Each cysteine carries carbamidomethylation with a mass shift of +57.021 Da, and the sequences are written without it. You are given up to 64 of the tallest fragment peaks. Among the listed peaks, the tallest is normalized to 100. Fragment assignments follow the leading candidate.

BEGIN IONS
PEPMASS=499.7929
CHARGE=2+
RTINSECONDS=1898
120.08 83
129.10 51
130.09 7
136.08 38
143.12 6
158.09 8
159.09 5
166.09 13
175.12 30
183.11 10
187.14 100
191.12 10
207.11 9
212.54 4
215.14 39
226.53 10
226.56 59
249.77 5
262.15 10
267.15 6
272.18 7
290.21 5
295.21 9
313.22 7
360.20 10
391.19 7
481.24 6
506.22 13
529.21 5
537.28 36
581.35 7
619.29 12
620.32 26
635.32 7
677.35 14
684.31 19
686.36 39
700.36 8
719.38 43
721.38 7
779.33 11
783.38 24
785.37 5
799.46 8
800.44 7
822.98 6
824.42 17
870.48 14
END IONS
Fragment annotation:
158.09 y(1)-NH3
159.09 immonium W
175.12 y(1)
183.11 b(2)-NH3
295.21 b(3)-H2O
313.22 b(3)
686.36 y(5)
799.46 y(6)
870.48 y(7)
Match: KALPEVWR
Assignment confidence: strong, 90%
Next best: n/a
PTMs: none; Mass error: +0.3 ppm; Matched intensity: 15%; Observed mass: 997.571 Da; Order taken from the database: P4-W7

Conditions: Sample species: Fomitopsis pinicola. Digest: trypsin. Acquisition was done on Orbitrap Exploris 480.